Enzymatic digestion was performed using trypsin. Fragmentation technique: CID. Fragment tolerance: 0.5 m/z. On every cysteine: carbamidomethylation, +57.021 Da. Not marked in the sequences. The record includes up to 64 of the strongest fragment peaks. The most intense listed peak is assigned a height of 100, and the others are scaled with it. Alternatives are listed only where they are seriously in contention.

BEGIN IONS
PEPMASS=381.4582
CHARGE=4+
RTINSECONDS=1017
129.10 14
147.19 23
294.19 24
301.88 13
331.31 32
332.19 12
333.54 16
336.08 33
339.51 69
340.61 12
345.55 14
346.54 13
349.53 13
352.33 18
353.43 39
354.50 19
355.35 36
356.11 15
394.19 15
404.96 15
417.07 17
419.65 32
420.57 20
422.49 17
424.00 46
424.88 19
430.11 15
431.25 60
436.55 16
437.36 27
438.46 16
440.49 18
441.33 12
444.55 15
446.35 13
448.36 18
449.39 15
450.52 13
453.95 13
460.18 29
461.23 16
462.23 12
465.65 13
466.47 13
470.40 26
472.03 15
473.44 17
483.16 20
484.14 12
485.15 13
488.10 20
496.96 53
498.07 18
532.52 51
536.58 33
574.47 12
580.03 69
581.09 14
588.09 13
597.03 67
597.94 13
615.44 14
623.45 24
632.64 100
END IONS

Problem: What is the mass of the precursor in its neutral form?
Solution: The value is 1521.804 Da, the product of (m/z − 1.00728) and 4.

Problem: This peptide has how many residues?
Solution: It contains 14 residues.

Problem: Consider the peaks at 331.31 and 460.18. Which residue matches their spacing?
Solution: Observed 128.87, residue mass 129.04, matched to glutamate (E).

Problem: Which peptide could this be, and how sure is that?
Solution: RHASERPSAAEAIK
Confidence in the match: high
Next best: none in contention

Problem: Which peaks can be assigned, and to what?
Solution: 147.19 = y1, 331.31 = y3, 460.18 = y4, 345.55 = y7^2, 472.03 = y9^2, 536.58 = y10^2, 580.03 = y11^2, 615.44 = y12^2, 294.19 = b2, 496.96 = b9^2, 532.52 = b10^2, 355.35 = b10^3, 597.03 = b11^2, 632.64 = b12^2, 129.10 = a1 or y1-H2O

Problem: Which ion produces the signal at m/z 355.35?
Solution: For m/z 355.35, the assignment is b10^3: the first 10 residues (RHASERPSAA), charge 3+.